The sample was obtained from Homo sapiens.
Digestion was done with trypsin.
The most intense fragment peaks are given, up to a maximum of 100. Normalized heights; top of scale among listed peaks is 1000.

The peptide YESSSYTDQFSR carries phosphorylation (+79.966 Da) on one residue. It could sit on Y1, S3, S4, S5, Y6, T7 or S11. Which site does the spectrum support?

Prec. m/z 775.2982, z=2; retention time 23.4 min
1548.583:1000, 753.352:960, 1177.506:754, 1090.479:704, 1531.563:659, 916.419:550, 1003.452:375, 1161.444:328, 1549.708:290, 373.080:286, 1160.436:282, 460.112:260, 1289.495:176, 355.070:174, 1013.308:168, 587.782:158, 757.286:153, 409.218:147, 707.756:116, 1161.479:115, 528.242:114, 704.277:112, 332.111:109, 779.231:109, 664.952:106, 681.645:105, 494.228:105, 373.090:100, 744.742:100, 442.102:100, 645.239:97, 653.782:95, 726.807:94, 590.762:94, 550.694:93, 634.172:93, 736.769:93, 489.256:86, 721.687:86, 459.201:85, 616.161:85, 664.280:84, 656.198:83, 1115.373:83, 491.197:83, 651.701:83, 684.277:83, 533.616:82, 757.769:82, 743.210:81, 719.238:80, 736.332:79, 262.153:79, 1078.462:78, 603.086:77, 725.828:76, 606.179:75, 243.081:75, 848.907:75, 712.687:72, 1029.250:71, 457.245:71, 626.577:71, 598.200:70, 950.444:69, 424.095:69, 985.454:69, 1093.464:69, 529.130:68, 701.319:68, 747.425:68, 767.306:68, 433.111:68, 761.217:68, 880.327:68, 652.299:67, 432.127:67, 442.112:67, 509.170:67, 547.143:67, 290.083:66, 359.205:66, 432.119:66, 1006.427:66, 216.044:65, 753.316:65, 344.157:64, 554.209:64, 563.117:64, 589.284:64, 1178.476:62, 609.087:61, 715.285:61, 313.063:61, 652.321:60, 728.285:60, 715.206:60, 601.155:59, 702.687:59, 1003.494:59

The site that agrees with b2 at 373.080, y11²⁺ at 653.782 and y10 at 1177.506 is Y1 and not S3. Checked against b2 at 373.080, y9 at 1090.479 and y10 at 1177.506: Y1 fits, no fit for S4. What is seen for y8 at 1003.452, y9 at 1090.479 and y10 at 1177.506 fits Y1 and does not fit S5. The position is Y1, as in Y[Phospho]ESSSYTDQFSR.

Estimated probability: 0.99
Interpreted peaks: {"a1": 216.044, "y2": 262.153, "b2-H2O": 355.070, "b2": 373.080, "y3": 409.218, "a3": 432.119, "b3-H2O": 442.102, "b3": 460.112, "b4-H2O": 529.130, "b4": 547.143, "a5": 606.179, "b5-H2O": 616.161, "b5": 634.172, "y5": 652.299, "y11²⁺": 653.782, "y6-NH3": 736.332, "y6": 753.352, "b6-H2O": 779.231, "y7": 916.419, "y8-H2O": 985.454, "y8": 1003.452, "b8": 1013.308, "y9": 1090.479, "y10": 1177.506}